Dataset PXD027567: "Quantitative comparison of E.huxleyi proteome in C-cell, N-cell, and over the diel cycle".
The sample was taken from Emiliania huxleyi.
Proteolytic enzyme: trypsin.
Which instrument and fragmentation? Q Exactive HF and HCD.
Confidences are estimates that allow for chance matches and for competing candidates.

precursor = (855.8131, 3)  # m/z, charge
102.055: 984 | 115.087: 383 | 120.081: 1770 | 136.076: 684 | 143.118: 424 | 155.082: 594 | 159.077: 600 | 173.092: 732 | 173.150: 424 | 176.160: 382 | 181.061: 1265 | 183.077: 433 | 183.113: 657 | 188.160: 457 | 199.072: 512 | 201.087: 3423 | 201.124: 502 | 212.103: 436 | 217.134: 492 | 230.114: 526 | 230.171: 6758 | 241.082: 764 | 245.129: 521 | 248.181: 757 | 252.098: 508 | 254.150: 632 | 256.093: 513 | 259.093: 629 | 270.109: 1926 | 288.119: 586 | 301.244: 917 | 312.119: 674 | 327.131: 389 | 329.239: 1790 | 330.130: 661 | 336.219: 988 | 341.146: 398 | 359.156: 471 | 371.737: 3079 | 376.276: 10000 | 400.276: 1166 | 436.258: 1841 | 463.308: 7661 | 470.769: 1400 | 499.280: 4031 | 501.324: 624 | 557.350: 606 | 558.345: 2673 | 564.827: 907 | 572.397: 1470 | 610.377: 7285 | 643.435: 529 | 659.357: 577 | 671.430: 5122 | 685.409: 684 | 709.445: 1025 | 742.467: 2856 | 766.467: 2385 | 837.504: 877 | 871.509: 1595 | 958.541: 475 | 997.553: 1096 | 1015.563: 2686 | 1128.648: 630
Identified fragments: 102.055 E immonium | 120.081 F immonium | 155.082 internal-AT-H2O | 159.077 internal-TG | 173.092 internal-AT | 183.077 internal-AE-H2O | 183.113 internal-LS-H2O | 201.087 internal-AE | 201.124 internal-LS | 212.103 internal-ATG-H2O | 230.114 internal-ATG | 230.171 cleaved tag | 241.082 internal-EE-H2O | 259.093 internal-EE | 270.109 internal-AES-H2O | 288.119 internal-AES | 301.244 a1 | 312.119 internal-AEE-H2O | 329.239 b1 | 330.130 internal-AEE | 359.156 internal-SAAE | 376.276 y1 | 400.276 b2 | 463.308 y2 | 501.324 b3 | 558.345 b4 | 610.377 y3 | 643.435 a5 | 671.430 b5 | 709.445 y4 | 742.467 b6 | 766.467 y5 | 837.504 y6 | 871.509 b7 | 958.541 b8 | 997.553 b9-H2O | 1015.563 b9 | 1128.648 b10
Proposed sequence: [TMT6plex]-VATGLAESGLLSAAEEAGVFSK[TMT6plex] - secure
Elemental formula: C108[13C]8H191N25[15N]2O37 | Precursor error: +2.8 ppm | Explained intensity: 75% | Bond coverage: 16 of 21 | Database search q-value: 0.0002 | Neutral mass: 2564.417 Da